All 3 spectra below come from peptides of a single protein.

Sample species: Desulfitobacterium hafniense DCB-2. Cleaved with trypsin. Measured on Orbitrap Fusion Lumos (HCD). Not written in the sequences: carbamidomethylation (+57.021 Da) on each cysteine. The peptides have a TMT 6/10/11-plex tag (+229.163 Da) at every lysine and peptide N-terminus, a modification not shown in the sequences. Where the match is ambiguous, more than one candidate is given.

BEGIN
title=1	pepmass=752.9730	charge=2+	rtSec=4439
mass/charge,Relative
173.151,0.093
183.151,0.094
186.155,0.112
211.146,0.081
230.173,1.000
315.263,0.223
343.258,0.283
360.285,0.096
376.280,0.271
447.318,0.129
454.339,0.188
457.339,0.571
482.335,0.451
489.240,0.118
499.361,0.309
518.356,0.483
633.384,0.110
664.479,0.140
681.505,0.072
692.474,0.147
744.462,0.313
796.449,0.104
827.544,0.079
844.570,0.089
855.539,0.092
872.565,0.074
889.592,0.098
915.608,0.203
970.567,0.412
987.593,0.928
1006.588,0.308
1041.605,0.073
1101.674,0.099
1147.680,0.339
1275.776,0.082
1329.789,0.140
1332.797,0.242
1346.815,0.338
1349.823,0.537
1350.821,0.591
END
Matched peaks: 376.280 (y1 +K), 447.318 (y2 +A), 518.356 (y3 +A), 633.384 (y4 +D), 796.449 (y5 +Y), 1006.588 (y7 +PL), 343.258 (b1 +L), 499.361 (b2 +R), 872.565 (b5 +PLY), 987.593 (b6 +D), 482.335 (b2-NH3), 692.474 (b4-NH3), 855.539 (b5-NH3), 970.567 (b6-NH3), 1041.605 (b7-NH3), 315.263 (a1), 844.570 (a5), 744.462 (precursor-NH3^2+), 183.151 (int(PL-CO)), 211.146 (int(PL)), 489.240 (int(PLYD)), 230.173 (cleaved tag)
Peptide call: LRPLYDAAK (confidence 0.99)

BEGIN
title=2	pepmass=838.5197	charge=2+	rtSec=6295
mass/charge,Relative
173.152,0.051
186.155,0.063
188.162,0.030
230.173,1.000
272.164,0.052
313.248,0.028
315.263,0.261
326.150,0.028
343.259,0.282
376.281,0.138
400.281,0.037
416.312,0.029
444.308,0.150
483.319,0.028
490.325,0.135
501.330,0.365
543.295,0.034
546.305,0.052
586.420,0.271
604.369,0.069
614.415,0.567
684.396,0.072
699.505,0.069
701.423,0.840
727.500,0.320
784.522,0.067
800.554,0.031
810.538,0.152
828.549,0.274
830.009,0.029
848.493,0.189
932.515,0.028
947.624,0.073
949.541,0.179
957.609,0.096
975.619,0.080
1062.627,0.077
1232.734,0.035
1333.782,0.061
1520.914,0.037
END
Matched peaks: 376.281 (y1 +K), 490.325 (y2 +N), 604.369 (y3 +N), 701.423 (y4 +P), 848.493 (y5 +F), 949.541 (y6 +T), 1062.627 (y7 +I), 1232.734 (y9 +GL), 1333.782 (y10 +T), 343.259 (b1 +I), 444.308 (b2 +T), 501.330 (b3 +G), 614.415 (b4 +L), 727.500 (b5 +I), 828.549 (b6 +T), 975.619 (b7 +F), 684.396 (y4-NH3), 932.515 (y6-NH3), 483.319 (b3-H2O), 810.538 (b6-H2O), 957.609 (b7-H2O), 315.263 (a1), 416.312 (a2), 586.420 (a4), 699.505 (a5), 800.554 (a6), 947.624 (a7), 830.009 (precursor-NH3^2+), 272.164 (int(TGL)), 326.150 (int(PNN)), 230.173 (cleaved tag)
Peptide call: ITGLITFPNNK (confidence 0.99)

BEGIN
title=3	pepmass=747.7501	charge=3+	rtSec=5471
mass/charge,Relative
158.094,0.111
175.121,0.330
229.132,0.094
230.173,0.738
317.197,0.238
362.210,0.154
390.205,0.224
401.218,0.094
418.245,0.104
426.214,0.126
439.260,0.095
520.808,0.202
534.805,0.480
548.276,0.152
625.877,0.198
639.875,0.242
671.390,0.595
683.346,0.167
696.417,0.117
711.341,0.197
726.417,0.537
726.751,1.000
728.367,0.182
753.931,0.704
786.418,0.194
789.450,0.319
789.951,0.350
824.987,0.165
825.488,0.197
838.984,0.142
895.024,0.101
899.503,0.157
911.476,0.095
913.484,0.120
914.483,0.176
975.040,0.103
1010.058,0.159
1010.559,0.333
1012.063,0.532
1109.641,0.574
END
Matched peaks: 175.121 (y1 +R), 317.197 (y3 +AA), 418.245 (y4 +T), 390.205 (b1 +C), 548.276 (b3 +TG), 711.341 (b4 +Y), 534.805 (b5^2+ +K), 639.875 (b7^2+ +PL), 696.417 (b8^2+ +I), 753.931 (b9^2+ +D), 789.450 (b10^2+ +A), 838.984 (b11^2+ +V), 158.094 (y1-NH3), 229.132 (y2-NH3), 401.218 (y4-NH3), 671.390 (y7-CH4SO), 786.418 (y8-CH4SO), 899.503 (y9-CH4SO), 1109.641 (y11-CH4SO), 362.210 (a1), 683.346 (a4), 726.417 (precursor-CH4SO^3+), 439.260 (int(PLID)), 230.173 (cleaved tag), 726.751 (precursor-CH4SO^3+ M+1), 789.951 (b10^2+ M+1)
Peptide call: CTGYKPLIDAVM(+15.99)TAAR (confidence 0.99)

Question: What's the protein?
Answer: Aldehyde oxidase and xanthine dehydrogenase molybdopterin binding (Dhaf_3146, B8G1B6).

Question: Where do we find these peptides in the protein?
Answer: CTGYKPLIDAVMTAAR (139-154), ITGLITFPNNK (251-261), LRPLYDAAK (593-601).

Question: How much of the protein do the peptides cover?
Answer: covered=36; length=910 residues; coverage=4%